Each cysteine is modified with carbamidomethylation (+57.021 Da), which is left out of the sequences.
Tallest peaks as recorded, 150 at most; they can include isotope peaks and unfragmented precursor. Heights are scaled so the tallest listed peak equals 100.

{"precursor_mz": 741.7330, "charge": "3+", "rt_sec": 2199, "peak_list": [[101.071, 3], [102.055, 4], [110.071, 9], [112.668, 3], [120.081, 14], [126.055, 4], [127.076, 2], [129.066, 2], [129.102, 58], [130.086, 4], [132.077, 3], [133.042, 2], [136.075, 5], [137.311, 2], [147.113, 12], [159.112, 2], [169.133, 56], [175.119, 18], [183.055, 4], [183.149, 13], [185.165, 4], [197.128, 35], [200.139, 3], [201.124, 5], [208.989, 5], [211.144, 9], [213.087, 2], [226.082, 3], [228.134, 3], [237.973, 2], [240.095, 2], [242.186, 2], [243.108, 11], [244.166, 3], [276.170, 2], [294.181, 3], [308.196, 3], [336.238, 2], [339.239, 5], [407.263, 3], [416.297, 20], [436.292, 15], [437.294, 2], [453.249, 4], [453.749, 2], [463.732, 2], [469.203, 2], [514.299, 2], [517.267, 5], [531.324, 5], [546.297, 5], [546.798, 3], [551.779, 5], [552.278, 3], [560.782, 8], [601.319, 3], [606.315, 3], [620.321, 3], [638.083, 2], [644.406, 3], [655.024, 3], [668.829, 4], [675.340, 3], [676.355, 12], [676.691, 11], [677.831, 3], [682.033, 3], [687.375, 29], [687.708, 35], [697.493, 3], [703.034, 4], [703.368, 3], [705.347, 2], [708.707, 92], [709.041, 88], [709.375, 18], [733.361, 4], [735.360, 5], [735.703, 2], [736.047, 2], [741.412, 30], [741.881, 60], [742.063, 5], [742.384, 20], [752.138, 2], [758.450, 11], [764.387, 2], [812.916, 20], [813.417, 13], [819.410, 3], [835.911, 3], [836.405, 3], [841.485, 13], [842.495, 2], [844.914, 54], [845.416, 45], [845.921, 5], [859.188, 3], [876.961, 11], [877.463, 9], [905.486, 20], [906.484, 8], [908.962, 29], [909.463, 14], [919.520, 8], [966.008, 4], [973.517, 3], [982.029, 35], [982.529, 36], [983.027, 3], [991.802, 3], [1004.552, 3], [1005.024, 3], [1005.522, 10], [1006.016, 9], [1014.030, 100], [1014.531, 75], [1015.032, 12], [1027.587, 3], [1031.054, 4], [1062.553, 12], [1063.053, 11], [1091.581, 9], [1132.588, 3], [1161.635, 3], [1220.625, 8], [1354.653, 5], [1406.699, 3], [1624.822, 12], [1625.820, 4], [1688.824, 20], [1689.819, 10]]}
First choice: VPPIKPNAGEESVM[+15.9949]NLDKLR
Confidence: 99%
Modifications: oxidation on M14
Monoisotopic mass: 2222.1729 Da
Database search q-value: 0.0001
Source protein: Succinate dehydrogenase [ubiquinone] flavoprotein subunit, mitochondrial (SDHA, P31040)
Location: 481-500
Measured neutral mass: 2222.177 Da
Order taken from the database: P6-A8, K18-L19
Fragment ions:
101.07 int AG-CO
102.06 immonium E
129.07 int AG
169.13 a2
175.12 y1
183.15 int PI-CO
197.13 b2
200.14 y3-NH3²⁺
211.14 int PI
228.13 int NL
242.19 int IK
243.11 int NAG
276.17 b3-H2O
294.18 b3
308.20 b6-NH3²⁺
339.24 int PIK
407.26 b4
416.30 y3
436.29 int PPIK
437.29 int PPIK M+1
453.25 y7²⁺
453.75 y7²⁺ M+1
469.20 int PNAGE
514.30 y4-NH3
531.32 y4
546.30 y9²⁺
546.80 y9²⁺ M+1
601.32 b12-H2O²⁺
644.41 y5
675.34 y11²⁺
676.36 y18³⁺
676.69 y18³⁺ M+1
708.71 y19³⁺
709.04 y19³⁺ M+1
709.38 y19³⁺ M+2
736.05 parent-NH3³⁺
758.45 y6
812.92 y15-CH4SO²⁺
813.42 y15-CH4SO²⁺ M+1
835.91 y15-H2O²⁺
841.49 y7-CH4SO
842.50 y7-CH4SO M+1
844.91 y15²⁺
845.42 y15²⁺ M+1
845.92 y15²⁺ M+2
876.96 y16-CH4SO²⁺
877.46 y16-CH4SO²⁺ M+1
905.49 y7
906.48 y7 M+1
908.96 y16²⁺
909.46 y16²⁺ M+1
982.03 y18-CH4SO²⁺
982.53 y18-CH4SO²⁺ M+1
983.03 y18-CH4SO²⁺ M+2
1004.55 y8
1005.02 y18-H2O²⁺
1005.52 y18-NH3²⁺
1006.02 y18-NH3²⁺ M+1
1014.03 y18²⁺
1014.53 y18²⁺ M+1
1015.03 y18²⁺ M+2
1027.59 y9-CH4SO
1062.55 y19²⁺
1063.05 y19²⁺ M+1
1091.58 y9
1132.59 b11
1220.63 y10
1406.70 y12
1624.82 y15-CH4SO
1625.82 y15-CH4SO M+1
1688.82 y15
1689.82 y15 M+1

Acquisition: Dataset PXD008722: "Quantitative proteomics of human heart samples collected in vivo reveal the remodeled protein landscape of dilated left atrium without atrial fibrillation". The sample material stems from Homo sapiens. Sample conditions: material: right atrium biopsy; clinical group: mitral valve regurgitation; fraction: 9. The protease used was trypsin. MS/MS on Q Exactive, fragmentation by HCD.